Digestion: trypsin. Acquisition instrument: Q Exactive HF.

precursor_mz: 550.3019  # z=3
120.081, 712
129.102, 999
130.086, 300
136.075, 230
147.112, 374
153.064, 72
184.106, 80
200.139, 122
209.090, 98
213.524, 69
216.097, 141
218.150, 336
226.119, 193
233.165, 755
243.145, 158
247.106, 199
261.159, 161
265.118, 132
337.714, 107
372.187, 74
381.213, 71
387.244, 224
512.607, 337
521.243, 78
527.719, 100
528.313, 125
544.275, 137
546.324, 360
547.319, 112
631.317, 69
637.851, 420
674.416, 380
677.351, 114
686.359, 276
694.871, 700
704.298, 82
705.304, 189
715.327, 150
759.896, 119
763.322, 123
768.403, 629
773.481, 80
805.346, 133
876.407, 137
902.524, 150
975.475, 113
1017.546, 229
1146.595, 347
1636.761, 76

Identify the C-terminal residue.
K = lysine.

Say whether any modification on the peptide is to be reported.
Modifications to report: none.

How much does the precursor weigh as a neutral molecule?
1647.884 Da, obtained as 3 × (m/z − 1.00728).

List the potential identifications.
IFNKEDEVKSQLAK, probability 99%

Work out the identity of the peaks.
147.112 (y1); 218.150 (y2); 546.324 (y5); 674.416 (y6); 337.714 (y6^2+); 773.481 (y7); 387.244 (y7^2+); 902.524 (y8); 1017.546 (y9); 1146.595 (y10); 637.851 (y11^2+); 694.871 (y12^2+); 768.403 (y13^2+); 512.607 (y13^3+); 261.159 (b2); 876.407 (b7); 975.475 (b8); 129.102 (y1-H2O); 130.086 (y1-NH3); 200.139 (y2-H2O); 528.313 (y5-H2O); 686.359 (y12-NH3^2+); 759.896 (y13-NH3^2+); 243.145 (b2-H2O); 233.165 (a2); 216.097 (SQ internal); 372.187 (NKE internal); 120.081 (imm F)